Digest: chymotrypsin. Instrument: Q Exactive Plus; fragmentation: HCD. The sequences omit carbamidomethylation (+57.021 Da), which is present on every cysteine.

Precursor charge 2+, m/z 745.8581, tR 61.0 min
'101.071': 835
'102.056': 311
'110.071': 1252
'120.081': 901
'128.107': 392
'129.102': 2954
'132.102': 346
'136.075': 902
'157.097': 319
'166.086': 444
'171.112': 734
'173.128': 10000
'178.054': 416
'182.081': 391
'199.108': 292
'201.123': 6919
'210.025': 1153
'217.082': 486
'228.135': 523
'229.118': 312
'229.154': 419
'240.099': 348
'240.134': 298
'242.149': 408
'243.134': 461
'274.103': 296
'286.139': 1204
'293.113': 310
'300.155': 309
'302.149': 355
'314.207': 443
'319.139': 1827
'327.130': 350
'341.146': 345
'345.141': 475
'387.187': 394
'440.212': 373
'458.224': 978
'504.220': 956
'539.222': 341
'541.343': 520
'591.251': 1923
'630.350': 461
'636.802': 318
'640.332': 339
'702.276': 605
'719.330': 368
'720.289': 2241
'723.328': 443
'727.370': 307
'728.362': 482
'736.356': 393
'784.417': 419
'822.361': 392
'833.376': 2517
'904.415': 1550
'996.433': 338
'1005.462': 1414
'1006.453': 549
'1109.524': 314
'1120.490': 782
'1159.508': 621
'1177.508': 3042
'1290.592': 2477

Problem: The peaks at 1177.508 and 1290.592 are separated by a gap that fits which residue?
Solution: The difference is 113.084, which corresponds to leucine or isoleucine (L/I), residue mass 113.084.

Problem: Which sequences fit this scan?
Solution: TVLGDTAIESGQHY 0.99

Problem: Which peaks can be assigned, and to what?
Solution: y(1) 182.081, y(2) 319.139, y(4) 504.220, y(5) 591.251, y(6) 720.289, y(7) 833.376, y(8) 904.415, y(9) 1005.462, y(10) 1120.490, y(11) 1177.508, y(12) 1290.592, b(2) 201.123, b(3) 314.207, y(6)-18 702.276, y(11)-18 1159.508, b(7)-18 640.332, a(2) 173.128, int LG 171.112, int DT 217.082, int IE 243.134, int GDT 274.103, int LGD 286.139, int GDTA 345.141, int LGDT 387.187, imm. Q 101.071, imm. E 102.056, imm. H 110.071, imm. Y 136.075